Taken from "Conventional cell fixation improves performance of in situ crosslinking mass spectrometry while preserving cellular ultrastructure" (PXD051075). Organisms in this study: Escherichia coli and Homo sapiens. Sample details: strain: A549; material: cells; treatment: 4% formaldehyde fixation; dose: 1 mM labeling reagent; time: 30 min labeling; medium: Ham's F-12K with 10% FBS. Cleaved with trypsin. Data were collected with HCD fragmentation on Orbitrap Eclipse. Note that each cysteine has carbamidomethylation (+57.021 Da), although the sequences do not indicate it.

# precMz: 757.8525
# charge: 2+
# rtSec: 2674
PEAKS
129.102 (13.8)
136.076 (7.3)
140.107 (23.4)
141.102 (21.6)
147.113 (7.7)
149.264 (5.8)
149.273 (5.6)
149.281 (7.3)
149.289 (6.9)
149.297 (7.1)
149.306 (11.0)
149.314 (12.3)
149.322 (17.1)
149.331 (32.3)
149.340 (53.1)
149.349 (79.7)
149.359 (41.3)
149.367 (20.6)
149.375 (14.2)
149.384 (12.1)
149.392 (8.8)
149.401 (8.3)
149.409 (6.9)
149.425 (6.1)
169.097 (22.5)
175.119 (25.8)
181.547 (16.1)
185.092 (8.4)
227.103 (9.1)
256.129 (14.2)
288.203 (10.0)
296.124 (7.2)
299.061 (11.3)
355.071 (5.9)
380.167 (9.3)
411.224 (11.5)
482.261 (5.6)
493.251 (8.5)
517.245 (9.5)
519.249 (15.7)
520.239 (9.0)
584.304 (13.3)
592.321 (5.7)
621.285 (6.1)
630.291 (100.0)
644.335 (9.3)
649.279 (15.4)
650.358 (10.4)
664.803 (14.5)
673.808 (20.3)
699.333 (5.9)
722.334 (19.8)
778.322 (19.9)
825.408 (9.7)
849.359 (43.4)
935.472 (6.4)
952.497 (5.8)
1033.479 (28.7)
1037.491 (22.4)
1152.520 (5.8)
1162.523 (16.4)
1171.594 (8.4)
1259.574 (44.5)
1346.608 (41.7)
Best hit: APSPEK[Propionyl]AEEESER - 0.90
Modified residues: propionylation on K6
Formula: C62H99N17O27
Matched intensity: 46%
Bond coverage: 10 of 12
Residues the ladder does not order: E10-E12
Explained peaks: 175.12 y1, 520.24 y4, 649.28 y5, 778.32 y6, 849.36 y7, 1033.48 y8, 517.25 y8²⁺, 1162.52 y9, 1259.57 y10, 630.29 y10²⁺, 1346.61 y11, 673.81 y11²⁺, 722.33 y12²⁺, 169.10 b2, 256.13 b3, 621.29 y10-H2O²⁺, 664.80 y11-H2O²⁺, 141.10 a2, 185.09 internal PS, 227.10 internal PE, 411.22 internal PEK[Propionyl], 482.26 internal PEK[Propionyl]A